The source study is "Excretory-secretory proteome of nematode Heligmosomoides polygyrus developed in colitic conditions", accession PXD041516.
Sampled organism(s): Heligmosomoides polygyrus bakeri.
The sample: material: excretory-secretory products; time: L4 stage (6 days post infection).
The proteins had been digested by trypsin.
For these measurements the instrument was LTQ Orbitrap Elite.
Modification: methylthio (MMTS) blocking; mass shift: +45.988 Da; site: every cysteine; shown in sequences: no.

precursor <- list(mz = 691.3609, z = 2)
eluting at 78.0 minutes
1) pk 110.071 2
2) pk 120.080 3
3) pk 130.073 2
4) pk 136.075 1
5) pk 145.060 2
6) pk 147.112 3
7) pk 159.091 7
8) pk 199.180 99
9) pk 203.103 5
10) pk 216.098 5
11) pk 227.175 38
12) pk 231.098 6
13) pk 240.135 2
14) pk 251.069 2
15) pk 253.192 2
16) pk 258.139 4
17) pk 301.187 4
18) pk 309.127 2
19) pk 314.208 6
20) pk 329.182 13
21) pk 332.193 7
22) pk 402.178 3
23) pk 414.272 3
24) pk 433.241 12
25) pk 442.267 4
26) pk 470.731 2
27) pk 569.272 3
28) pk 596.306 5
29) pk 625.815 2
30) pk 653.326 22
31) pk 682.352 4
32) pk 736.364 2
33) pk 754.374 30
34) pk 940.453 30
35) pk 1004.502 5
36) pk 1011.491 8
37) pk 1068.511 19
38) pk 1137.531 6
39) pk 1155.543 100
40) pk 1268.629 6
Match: IISGAWTGYTGQK - 0.99
Calculated mass: 1380.7038 Da; Precursor mass error: +2.5 ppm; Intensity explained: 92%; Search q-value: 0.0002; Protein: Glucose-6-phosphate isomerase (HPBE_LOCUS20202, A0A3P8AVX7); Position in protein: 136-148; Precursor neutral mass: 1380.707 Da; Order not fixed by the main ion series: G11-Q12
Assignments: 136.08 = immonium Y, 145.06 = SG internal, 147.11 = y(1), 159.09 = immonium W, 199.18 = a(2), 216.10 = SGA internal, 227.18 = b(2), 314.21 = b(3), 329.18 = ISGA internal, 332.19 = y(3), 402.18 = SGAW internal, 414.27 = a(5), 433.24 = y(4), 442.27 = b(5), 470.73 = y(8)^2, 569.27 = y(11)-H2O^2, 596.31 = y(5), 625.82 = y(12)-H2O^2, 653.33 = y(6), 682.35 = precursor-H2O^2, 736.36 = y(7)-H2O, 754.37 = y(7), 940.45 = y(8), 1011.49 = y(9), 1068.51 = y(10), 1137.53 = y(11)-H2O, 1155.54 = y(11), 1268.63 = y(12)